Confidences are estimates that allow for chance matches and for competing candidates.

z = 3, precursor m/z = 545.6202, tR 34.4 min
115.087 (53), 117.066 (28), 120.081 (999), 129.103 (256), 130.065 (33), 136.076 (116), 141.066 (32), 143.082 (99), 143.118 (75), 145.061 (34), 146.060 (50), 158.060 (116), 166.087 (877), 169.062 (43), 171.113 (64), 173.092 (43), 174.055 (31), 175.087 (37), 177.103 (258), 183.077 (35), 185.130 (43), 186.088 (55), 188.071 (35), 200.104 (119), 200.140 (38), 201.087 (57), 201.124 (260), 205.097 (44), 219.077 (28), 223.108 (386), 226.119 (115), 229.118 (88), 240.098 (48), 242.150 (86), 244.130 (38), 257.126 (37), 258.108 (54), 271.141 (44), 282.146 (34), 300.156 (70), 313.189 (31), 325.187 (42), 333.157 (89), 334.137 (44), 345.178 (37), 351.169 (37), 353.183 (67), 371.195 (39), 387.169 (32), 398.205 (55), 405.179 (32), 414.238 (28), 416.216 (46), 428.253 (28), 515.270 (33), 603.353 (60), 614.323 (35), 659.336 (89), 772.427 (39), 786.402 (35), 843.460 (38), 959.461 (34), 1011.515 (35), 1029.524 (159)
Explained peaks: 166.087 (y1 +F) | 223.108 (y2 +G) | 351.169 (y3 +Q) | 145.061 (b2 +GS) | 244.130 (b3 +V) | 345.178 (b4 +T) | 416.216 (b5 +A) | 659.336 (b7 +KD) | 772.427 (b8 +I) | 843.460 (b9 +A) | 1029.524 (b11 +EG) | 515.270 (b11^2) | 205.097 (y2-H2O) | 333.157 (y3-H2O) | 334.137 (y3-NH3) | 405.179 (y4-NH3) | 226.119 (b3-H2O) | 398.205 (b5-H2O) | 1011.515 (b11-H2O) | 117.066 (a2) | 115.087 (AA-CO internal) | 143.082 (AA internal) | 143.118 (GL-CO internal) | 171.113 (GL internal) | 173.092 (TA internal) | 183.077 (AE-H2O internal) | 185.130 (IA internal) | 186.088 (QG internal) | 200.104 (AQ internal) | 200.140 (AK internal) | 201.087 (AE internal) | 201.124 (VT internal) | 229.118 (DI internal) | 240.098 (AEG-H2O internal) | 242.150 (GLA internal) | 257.126 (AQG internal) | 258.108 (AEG internal) | 271.141 (AAQ internal) | 300.156 (DIA internal) | 313.189 (GLAA internal) | 371.195 (IAEG internal) | 428.253 (AKDI internal) | 120.081 (immonium F)
Putative peptide: GSVTAKDIAEGLAAQGF, confident
Modified residues: none | Theoretical neutral mass: 1633.8312 Da | Precursor mass error: +4.7 ppm | Matched intensity: 77% | From protein: Large ribosomal subunit protein bL9 (rplI, A0A0K2G6G8) | Residues: 91-107 | Species: Nitrospira moscoviensis | Neutral mass: 1633.839 Da

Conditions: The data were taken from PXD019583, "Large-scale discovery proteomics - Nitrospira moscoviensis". Species: Nitrospira moscoviensis. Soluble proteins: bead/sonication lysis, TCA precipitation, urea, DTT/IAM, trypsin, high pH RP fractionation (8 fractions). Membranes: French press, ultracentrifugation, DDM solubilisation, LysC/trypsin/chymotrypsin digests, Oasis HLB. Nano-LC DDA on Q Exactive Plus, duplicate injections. Recorded for this sample: strain: M-1; genome: NZ_CP011801.1; material: cells; medium: NOB mineral salts medium with nitrite; setting: membrane bioreactor, steady state; extract: membrane protein fraction (DDM solubilised). Cleaved with chymotrypsin.